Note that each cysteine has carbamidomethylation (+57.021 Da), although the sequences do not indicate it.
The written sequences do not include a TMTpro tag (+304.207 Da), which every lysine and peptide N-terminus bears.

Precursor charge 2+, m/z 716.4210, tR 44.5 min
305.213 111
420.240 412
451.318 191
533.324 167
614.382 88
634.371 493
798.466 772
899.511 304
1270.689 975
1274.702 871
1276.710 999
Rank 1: DITPSYK, probability 0.99
Molecular formula: C53[13C]14H108N10[15N]4O19 | Theoretical neutral mass: 1430.8266 Da | Precursor error: +0.6 ppm | Share of listed intensity explained: 47% | Cleavages seen: 5 of 6 | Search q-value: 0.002 | Species: Homo sapiens | Neutral mass: 1430.827 Da | Order taken from the database: P4-S5
Peak assignments:
mz,ion
305.21,tag ion
420.24,b1
451.32,y1
533.32,b2
614.38,y2
634.37,b3
798.47,y4
899.51,y5

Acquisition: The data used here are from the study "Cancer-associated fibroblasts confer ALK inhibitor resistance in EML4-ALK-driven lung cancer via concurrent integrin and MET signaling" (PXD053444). Sample: Homo sapiens. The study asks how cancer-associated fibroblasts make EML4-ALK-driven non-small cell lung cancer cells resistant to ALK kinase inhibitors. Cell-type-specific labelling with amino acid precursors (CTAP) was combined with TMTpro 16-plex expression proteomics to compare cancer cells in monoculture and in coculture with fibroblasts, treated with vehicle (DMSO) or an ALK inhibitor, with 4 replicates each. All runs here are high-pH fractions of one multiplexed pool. The sample: run type: fraction series; extract: whole proteome (no phospho-enrichment); tmt channels: vehicle (DMSO) or ALK inhibitor (AL1), monoculture or coculture with fibroblasts, 4 replicates each; fraction: 15. Protease used: trypsin. The mass spectrometer used for acquisition was Q Exactive.